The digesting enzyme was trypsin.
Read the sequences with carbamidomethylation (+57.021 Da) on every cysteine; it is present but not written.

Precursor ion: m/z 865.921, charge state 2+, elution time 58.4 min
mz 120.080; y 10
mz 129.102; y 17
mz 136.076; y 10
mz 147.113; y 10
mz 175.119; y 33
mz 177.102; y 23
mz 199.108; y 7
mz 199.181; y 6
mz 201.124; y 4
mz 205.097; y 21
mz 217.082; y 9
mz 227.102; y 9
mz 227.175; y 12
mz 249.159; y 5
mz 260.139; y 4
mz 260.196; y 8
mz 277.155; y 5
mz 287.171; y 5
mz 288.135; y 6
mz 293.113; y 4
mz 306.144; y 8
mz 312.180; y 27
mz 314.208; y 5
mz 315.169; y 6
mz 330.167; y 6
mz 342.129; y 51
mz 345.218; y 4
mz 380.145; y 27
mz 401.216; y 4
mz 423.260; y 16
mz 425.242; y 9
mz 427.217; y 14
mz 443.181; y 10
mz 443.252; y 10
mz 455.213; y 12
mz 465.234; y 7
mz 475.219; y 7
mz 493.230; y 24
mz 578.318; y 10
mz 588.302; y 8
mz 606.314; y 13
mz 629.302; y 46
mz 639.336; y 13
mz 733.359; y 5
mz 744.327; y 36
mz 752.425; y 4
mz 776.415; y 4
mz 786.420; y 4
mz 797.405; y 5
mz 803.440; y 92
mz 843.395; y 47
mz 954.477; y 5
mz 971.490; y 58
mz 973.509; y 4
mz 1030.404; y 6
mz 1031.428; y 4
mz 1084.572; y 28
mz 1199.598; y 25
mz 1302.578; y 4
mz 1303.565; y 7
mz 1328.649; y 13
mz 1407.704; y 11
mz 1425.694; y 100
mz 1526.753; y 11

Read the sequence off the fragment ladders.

The 2+ precursor ion, m/z 865.921, has neutral mass 1729.827 Da.

y-ion series, C-terminus onward, starting at 19.018 (water plus a proton):
y1 175.119: +156.101 = R
y2 312.180: +137.061 = H
y ion 629.302: +317.122 = maybe M + W; order not shown
y ion 744.327: +115.025 = D
y ion 843.395: +99.068 = V
y ion 971.490: +128.095 = K
y ion 1084.572: +113.082 = L/I
y ion 1199.598: +115.026 = D
y ion 1328.649: +129.051 = E
y ion 1425.694: +97.045 = P
y ion 1526.753: +101.059 = T
Difference between MH+ and the last y ion: 204.08 = maybe F + G; order not shown

For the b series, read from the N-terminus and start from a proton (1.007):
b2 205.097: +204.090 = maybe F + G; order not shown
b3 306.144: +101.047 = T

That gives [204.090]TPEDLKVD[317.122]HR; these steps do not settle the rest. L = Leu or Ile.

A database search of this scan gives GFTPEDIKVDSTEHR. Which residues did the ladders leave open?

The gap of 204.090 is GF, calculated 204.090.
The gap of 317.122 is STE, calculated 317.122.
The peptide's calculated mass is 1729.827 Da.

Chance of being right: 0.99
Assigned peaks:
120.080 imm(F)
175.119 y1
177.102 a2
199.108 int TP
205.097 b2
227.102 int PE
288.135 b3-H2O
306.144 b3
312.180 y2
342.129 int PED
455.213 int PEDI
475.219 int FTPE
629.302 y5
744.327 y6
843.395 y7
971.490 y8
1084.572 y9
1199.598 y10
1328.649 y11
1425.694 y12
1526.753 y13